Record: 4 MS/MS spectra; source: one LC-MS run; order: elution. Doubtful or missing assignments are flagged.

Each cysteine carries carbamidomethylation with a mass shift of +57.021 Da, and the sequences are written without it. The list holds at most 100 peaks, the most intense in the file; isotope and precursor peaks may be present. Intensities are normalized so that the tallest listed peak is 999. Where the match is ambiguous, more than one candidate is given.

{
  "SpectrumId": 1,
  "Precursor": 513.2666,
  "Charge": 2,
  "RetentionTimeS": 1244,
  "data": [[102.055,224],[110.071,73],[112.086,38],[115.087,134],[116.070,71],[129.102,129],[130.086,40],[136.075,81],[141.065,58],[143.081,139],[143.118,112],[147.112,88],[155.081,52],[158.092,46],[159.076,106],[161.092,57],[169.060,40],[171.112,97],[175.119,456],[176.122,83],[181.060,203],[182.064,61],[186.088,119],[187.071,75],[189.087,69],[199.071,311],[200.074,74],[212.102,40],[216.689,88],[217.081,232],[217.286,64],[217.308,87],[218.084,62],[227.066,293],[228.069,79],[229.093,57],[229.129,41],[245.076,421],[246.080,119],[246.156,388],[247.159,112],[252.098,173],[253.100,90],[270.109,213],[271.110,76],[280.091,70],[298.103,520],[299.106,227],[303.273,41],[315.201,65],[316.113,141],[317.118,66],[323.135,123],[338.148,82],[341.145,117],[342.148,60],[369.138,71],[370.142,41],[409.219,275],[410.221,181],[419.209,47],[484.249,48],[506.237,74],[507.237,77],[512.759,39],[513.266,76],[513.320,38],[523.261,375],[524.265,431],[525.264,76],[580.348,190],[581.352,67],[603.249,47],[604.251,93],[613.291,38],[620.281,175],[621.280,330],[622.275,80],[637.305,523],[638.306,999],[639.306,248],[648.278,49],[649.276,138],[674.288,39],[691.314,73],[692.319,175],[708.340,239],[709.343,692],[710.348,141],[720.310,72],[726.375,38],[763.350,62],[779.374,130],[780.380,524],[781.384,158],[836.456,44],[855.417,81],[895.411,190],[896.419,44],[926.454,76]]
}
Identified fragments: y1 at 147.112, y3 at 315.201, y6 at 580.348, b2 at 189.087, y1-H2O at 129.102, y1-NH3 at 130.086, b7-H2O at 622.275, a2 at 161.092, p 2+ at 513.266, y6 isotope at 581.352
Plausible peptides: {"STGQ[Deamidated]APPAPAK": 0.65}

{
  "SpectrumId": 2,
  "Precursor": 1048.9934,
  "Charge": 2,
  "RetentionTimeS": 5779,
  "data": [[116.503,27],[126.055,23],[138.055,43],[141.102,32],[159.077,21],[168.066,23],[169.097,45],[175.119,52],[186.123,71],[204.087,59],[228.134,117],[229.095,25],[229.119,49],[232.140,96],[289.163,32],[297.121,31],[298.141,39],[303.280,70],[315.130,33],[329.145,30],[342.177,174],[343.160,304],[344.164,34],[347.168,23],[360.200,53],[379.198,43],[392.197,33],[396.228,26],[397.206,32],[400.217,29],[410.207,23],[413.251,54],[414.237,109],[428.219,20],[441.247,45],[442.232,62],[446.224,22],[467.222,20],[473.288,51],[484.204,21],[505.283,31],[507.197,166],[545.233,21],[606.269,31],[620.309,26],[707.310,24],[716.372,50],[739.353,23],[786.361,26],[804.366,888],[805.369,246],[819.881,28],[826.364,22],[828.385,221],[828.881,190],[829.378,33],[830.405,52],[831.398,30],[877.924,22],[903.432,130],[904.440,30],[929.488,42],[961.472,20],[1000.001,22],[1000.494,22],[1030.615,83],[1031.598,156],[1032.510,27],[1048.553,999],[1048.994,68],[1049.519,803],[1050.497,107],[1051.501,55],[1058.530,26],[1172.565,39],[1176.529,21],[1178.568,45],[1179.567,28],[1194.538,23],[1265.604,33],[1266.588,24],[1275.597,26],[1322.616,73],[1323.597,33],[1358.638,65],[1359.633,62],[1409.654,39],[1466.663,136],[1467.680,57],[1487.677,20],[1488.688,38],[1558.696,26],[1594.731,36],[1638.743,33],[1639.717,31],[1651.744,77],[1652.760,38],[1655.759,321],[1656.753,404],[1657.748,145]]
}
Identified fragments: y1 at 175.119, y2 at 232.140, y3 at 347.168, y4 at 507.197, y5 at 606.269, y6 at 707.310, y7 at 804.366, y8 at 903.432, y10 at 1178.568, y11 at 1265.604, y12 at 1322.616, y13 at 1409.654, y14 at 1466.663, y15 at 1594.731, y16 at 1651.744, y16 2+ at 826.364, b2 at 159.077, b5 at 446.224, b13 at 1194.538, y7-H2O at 786.361, y9-H2O at 1032.510, b4-H2O at 315.130, b5-H2O at 428.219, b13-H2O at 1176.529, b14-H2O at 1275.597, y7 isotope at 805.369, y8 isotope at 904.440, y10 isotope at 1179.567, y16 isotope at 1652.760
Plausible peptides: {"ASSSLGQGSGSQFVPTVCN[Deamidated]GR": 0.90}

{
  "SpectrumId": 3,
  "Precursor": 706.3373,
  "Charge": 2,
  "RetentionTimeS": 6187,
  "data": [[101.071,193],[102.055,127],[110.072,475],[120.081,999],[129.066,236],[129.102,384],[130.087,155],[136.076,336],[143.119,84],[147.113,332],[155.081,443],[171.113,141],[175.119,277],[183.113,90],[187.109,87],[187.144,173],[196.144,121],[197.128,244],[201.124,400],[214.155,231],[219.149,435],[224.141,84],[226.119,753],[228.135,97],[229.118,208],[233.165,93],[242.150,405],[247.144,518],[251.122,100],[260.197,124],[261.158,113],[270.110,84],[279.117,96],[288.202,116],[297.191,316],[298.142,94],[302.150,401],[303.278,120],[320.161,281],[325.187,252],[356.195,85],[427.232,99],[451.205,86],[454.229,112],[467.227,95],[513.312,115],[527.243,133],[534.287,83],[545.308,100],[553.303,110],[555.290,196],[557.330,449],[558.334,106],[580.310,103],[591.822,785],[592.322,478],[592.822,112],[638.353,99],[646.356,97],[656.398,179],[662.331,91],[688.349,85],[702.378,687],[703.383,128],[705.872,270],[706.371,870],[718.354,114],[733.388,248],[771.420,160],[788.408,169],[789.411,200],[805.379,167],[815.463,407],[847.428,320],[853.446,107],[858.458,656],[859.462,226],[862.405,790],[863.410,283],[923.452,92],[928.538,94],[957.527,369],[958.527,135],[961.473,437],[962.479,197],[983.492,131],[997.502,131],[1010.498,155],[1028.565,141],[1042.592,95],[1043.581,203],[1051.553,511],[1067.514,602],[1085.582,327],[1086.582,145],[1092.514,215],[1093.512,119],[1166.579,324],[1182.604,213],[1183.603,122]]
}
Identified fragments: y5 at 555.290, y6 at 718.354, y7 at 805.379, y8 at 862.405, y9 at 961.473, y10 at 1092.514, b3 at 320.161, b4 at 451.205, b2-H2O at 155.081, b3-H2O at 302.150, imm. E at 102.055, imm. F at 120.081, imm. Y at 136.076, y8 isotope at 863.410, y9 isotope at 962.479, y10 isotope at 1093.512
Plausible peptides: {"ATFMVGSYGPRPE": 0.99}

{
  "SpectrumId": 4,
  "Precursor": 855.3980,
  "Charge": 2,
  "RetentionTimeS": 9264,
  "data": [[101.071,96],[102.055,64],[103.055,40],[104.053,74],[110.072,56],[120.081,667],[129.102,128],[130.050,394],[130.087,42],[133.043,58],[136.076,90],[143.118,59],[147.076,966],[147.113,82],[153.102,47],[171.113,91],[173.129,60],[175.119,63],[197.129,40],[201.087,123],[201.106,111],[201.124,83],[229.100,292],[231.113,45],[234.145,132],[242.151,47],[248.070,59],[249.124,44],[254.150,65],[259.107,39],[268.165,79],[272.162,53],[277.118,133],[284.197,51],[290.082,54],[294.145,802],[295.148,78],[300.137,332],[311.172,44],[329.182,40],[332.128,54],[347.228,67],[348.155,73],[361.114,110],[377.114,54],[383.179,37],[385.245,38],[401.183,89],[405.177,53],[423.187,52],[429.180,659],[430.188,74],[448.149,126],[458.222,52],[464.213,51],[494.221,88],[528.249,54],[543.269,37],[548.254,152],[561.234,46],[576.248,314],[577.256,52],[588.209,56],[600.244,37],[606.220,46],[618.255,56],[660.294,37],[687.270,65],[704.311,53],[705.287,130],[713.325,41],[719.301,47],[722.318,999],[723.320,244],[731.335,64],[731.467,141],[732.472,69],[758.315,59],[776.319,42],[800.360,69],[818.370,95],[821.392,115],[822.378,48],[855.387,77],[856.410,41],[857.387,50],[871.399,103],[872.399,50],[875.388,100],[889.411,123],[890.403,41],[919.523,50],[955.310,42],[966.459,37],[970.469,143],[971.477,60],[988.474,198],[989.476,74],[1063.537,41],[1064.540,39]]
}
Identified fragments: y1 at 147.076, y2 at 294.145, y3 at 423.187, y4 at 494.221, y6 at 722.318, y7 at 821.392, b2 at 171.113, b3 at 284.197, b6 at 660.294, b7 at 731.335, b8 at 818.370, b9 at 889.411, b10 at 988.474, y1-NH3 at 130.050, y2-NH3 at 277.118, y3-H2O at 405.177, y6-H2O at 704.311, y6-NH3 at 705.287, y8-NH3 at 875.388, b2-H2O at 153.102, b7-H2O at 713.325, b8-H2O at 800.360, b9-H2O at 871.399, b10-H2O at 970.469, a2 at 143.118, int LS-CO at 173.129, int VP at 197.129, int EA at 201.087, int PM-CO at 201.106, int LS at 201.124, int PM at 229.100, int SC at 248.070, int AVP at 268.165, int CE at 290.082, int PMA at 300.137, int ASAV at 329.182, int MAE at 332.128, int AEF at 348.155, int SCE at 377.114, int PMAE at 429.180, int SCEA at 448.149, int PMAEF at 576.248, imm. Q at 101.071, imm. E at 102.055, imm. M at 104.053, imm. F at 120.081, imm. C(cam) at 133.043, y2 isotope at 295.148, int PMAEF isotope at 577.256, y6 isotope at 723.320, b9-H2O isotope at 872.399, b10-H2O isotope at 971.477, b10 isotope at 989.476
Plausible peptides: {"GILSCEASAVPMAEFQ": 0.99}

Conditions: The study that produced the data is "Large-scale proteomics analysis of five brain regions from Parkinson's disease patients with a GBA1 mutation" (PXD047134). The biological material was derived from Homo sapiens. Non-targeted proteomics of post-mortem brain tissue from Parkinson's disease patients with a GBA1 mutation, idiopathic Parkinson's disease patients and matched controls. The study asks how protein levels and pathways differ between these groups across five brain regions. Conditions of this sample: material: brain tissue; clinical group: idiopathic Parkinson's disease. The digestion used trypsin. Fragmentation by HCD; spectra measured on Q Exactive HF.